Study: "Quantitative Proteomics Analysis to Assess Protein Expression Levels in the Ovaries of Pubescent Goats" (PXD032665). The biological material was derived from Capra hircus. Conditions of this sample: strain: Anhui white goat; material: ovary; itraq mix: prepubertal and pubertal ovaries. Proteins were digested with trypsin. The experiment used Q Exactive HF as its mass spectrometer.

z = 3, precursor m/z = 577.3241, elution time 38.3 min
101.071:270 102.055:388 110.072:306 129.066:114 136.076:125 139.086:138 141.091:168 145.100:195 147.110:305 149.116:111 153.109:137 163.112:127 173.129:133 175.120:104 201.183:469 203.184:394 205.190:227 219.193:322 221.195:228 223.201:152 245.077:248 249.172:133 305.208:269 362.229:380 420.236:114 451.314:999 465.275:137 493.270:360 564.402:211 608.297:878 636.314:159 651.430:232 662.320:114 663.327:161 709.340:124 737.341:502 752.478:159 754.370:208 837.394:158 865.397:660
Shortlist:
* (itraq8)-GMDEQLTSLK(itraq8) (99%)
Theoretical neutral mass: 1728.9541 Da
Matched intensity: 55%
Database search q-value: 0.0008
Observed mass: 1728.950 Da
Residues whose order the peaks leave open: none
Peak assignments:
101.07	Imm-Q
102.06	Imm-E
245.08	internal DE
305.21	tag ion
362.23	b1
451.31	y1
465.28	a2
493.27	b2
564.40	y2
608.30	b3
651.43	y3
709.34	a4
737.34	b4
752.48	y4
865.40	b5